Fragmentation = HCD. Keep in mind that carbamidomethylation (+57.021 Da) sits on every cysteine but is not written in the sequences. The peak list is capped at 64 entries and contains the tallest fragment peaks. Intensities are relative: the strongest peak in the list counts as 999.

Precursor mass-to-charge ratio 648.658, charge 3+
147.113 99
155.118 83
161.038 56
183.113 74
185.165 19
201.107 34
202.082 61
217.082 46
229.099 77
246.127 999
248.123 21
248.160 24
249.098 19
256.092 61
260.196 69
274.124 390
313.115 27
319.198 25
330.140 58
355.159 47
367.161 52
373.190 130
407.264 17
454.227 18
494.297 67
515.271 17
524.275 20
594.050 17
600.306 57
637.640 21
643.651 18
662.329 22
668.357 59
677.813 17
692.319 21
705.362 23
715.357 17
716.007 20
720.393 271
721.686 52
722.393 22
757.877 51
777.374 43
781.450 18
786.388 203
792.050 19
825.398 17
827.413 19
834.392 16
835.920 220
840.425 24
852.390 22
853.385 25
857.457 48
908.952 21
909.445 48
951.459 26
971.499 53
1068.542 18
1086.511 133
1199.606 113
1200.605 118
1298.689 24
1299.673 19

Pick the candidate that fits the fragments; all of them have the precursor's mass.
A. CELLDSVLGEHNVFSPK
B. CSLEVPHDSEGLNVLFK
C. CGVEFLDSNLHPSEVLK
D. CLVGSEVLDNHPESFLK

CLVGSEVLDNHPESFLK (D). Matched ions (b and y): 1 for A, 2 for B, 2 for C and 15 for D.

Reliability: very high, 99%
Fragment annotation: 147.113 (y_1 +K), 260.196 (y_2 +L), 407.264 (y_3 +F), 494.297 (y_4 +S), 720.393 (y_6 +PE), 857.457 (y_7 +H), 971.499 (y_8 +N), 1086.511 (y_9 +D), 1199.606 (y_10 +L), 600.306 (y_10(2+)), 757.877 (y_13(2+) +SEV), 786.388 (y_14(2+) +G), 835.920 (y_15(2+) +V), 274.124 (b_2 +CL), 373.190 (b_3 +V), 705.362 (y_12-H2O(2+)), 777.374 (y_14-H2O(2+)), 827.413 (y_15-NH3(2+)), 840.425 (b_8-H2O), 246.127 (a_2), 217.082 (SE internal), 1200.605 (y_10 iso1)
Apparently also in the isolation window: SNQVAFQHFQELDEHISYVATK, 4+, precursor 648.57. Ions: 202.082 (b_2), 248.160 (y_2), 319.198 (y_3), 330.140 (b_3), 668.357 (y_6), 781.450 (y_7)